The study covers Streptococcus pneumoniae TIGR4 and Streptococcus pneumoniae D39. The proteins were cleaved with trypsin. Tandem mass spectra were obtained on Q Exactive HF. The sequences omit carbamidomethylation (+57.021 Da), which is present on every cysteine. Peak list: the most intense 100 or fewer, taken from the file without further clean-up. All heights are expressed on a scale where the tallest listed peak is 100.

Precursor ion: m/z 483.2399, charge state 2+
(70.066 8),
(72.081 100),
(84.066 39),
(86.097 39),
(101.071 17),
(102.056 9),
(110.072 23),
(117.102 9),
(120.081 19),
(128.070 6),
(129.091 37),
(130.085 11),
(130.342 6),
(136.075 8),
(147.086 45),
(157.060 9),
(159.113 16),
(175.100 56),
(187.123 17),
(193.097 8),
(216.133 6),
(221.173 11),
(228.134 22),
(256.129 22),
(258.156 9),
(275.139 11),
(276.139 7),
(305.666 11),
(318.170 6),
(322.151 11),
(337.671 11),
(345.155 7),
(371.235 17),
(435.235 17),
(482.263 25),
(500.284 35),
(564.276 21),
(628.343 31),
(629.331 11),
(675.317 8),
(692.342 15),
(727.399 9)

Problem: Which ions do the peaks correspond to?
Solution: y2 +M(ox)R at 322.15, y3 +I at 435.24, y4 +E at 564.28, y5 +Q at 692.34, y2-CH4SO at 258.16, y4-CH4SO at 500.28, y5-CH4SO at 628.34, y5-NH3 at 675.32, y5-H2O²⁺ at 337.67, b2-H2O at 157.06, b3-H2O at 256.13, immonium V at 72.08, immonium L/I at 86.10, immonium Q at 101.07, immonium E at 102.06

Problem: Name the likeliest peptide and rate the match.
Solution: SSVQEIM(ox)R
Posterior probability: 0.99
Alternative assignments: -

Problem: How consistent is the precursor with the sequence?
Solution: The error is +0.5 ppm, given a calculated m/z of 483.2397.

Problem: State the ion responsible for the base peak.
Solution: What appears at m/z 72.081 is immonium V, namely the immonium ion of valine.

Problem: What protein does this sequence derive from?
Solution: Probable tRNA sulfurtransferase (thiI, Q04L36, Streptococcus pneumoniae), residues 90 to 97.